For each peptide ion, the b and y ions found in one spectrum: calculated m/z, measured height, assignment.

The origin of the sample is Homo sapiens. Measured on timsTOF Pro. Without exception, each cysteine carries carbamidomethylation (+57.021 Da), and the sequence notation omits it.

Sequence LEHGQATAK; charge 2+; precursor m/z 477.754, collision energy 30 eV
218.150 15 y2
319.198 61 y3
380.193 83 b3
390.235 100 y4
437.214 72 b4
518.293 15 y5
565.273 26 b5
575.315 65 y6
636.310 51 b6
712.374 59 y7
737.358 48 b7
808.395 70 b8
841.416 45 y8

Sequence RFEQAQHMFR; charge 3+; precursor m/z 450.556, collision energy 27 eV
227.118 22 y3 2+
295.647 34 y4 2+
304.177 29 b2
322.187 37 y2
395.195 29 y6 2+
433.219 80 b3
449.220 36 b7 2+
453.228 98 y3
514.740 7 b8 2+
561.278 82 b4
588.274 37 b9 2+
590.287 100 y4
597.280 53 y9 2+
632.315 77 b5
718.345 53 y5
760.374 33 b6
789.382 29 y6
917.441 24 y7

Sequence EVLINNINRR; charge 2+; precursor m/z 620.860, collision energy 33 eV
229.118 87 b2
331.220 30 y2
342.202 100 b3
445.263 23 y3
558.347 30 y4
569.329 33 b5
672.390 14 y5
683.372 7 b6
786.433 28 y6
796.456 13 b7
899.517 19 y7
910.499 14 b8
1012.601 36 y8

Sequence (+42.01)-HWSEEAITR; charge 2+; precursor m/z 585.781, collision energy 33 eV
366.156 100 b2
453.188 72 b3
460.288 51 y4
582.231 79 b4
589.330 55 y5
711.273 28 b5
805.405 13 y7
996.442 40 b8

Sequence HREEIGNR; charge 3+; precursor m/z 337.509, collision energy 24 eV
276.630 89 b4 2+
294.167 68 b2
333.172 34 b5 2+
346.183 100 y3
361.683 65 b6 2+
423.210 95 b3
437.230 59 y7 2+
459.267 45 y4
552.253 39 b4
588.310 55 y5
665.337 23 b5
717.353 11 y6
722.358 51 b6

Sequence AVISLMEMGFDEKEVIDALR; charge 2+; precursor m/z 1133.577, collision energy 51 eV
371.229 71 b4
474.267 57 y4
484.313 45 b5
587.351 47 y5
615.353 59 b6
744.396 43 b7
815.462 69 y7
875.437 24 b8
1187.627 100 y10

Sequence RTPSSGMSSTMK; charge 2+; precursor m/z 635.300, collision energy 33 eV
379.201 20 y3
466.233 84 y4
529.273 47 b5
553.265 21 y5
586.294 58 b6
684.305 23 y6
717.335 100 b7
741.327 35 y7
804.367 81 b8
891.399 87 b9
992.447 37 b10
1012.444 42 y10
1113.491 11 y11
1123.487 10 b11

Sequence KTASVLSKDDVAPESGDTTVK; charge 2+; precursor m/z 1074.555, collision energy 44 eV
448.277 17 y4
487.287 36 b5
600.372 78 b6
620.325 83 y6
687.404 78 b7
707.357 90 y7
815.499 100 b8
836.400 17 y8
933.452 71 y9
1004.490 78 y10
1045.552 38 b10
1103.558 41 y11
1144.621 17 b11
1333.612 74 y13
1461.707 38 y14

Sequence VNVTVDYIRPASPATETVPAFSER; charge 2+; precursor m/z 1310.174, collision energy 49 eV
391.194 100 y3
538.262 100 y4
706.352 69 y6
805.420 23 y7
1391.680 75 y13

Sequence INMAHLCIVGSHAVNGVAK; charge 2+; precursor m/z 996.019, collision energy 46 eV
228.134 46 b2
317.218 53 y3
359.175 25 b3
374.240 36 y4
430.212 79 b4
488.283 55 y5
567.271 100 b5
587.351 23 y6
658.388 47 y7
680.355 63 b6
795.447 50 y8
840.385 21 b7
882.479 36 y9
939.501 59 y10
953.470 45 b8
1038.569 35 y11
1052.538 45 b9
1109.559 22 b10
1151.653 10 y12
1311.684 21 y13
1424.768 11 y14
1561.827 10 y15

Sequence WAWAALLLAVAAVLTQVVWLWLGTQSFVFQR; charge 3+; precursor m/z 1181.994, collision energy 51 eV
258.124 14 b2
303.178 15 y2
444.203 74 b3
450.246 65 y3
515.240 52 b4
549.314 31 y4
586.277 66 b5
696.383 55 y5
699.361 100 b6
741.399 58 y12 2+
783.415 15 y6
812.445 29 b7
911.473 35 y7
925.529 27 b8
996.567 54 b9
997.536 12 y16 2+
1012.521 84 y8
1069.542 98 y9
1095.635 12 b10
1166.672 54 b11
1182.627 62 y10
1237.709 59 b12
1336.778 44 b13
1481.790 51 y12

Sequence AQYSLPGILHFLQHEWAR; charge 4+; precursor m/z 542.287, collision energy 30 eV
349.672 27 y5 2+
413.701 90 y6 2+
432.235 49 y3
543.778 60 y8 2+
561.278 88 y4
563.282 9 b5
612.307 75 y9 2+
614.330 99 b11 2+
668.849 54 y10 2+
698.337 100 y5
753.902 48 y12 2+
802.428 70 y13 2+
803.430 43 b14 2+
826.395 55 y6
858.970 61 y14 2+
939.480 41 y7
1086.548 21 y8
1223.607 24 y9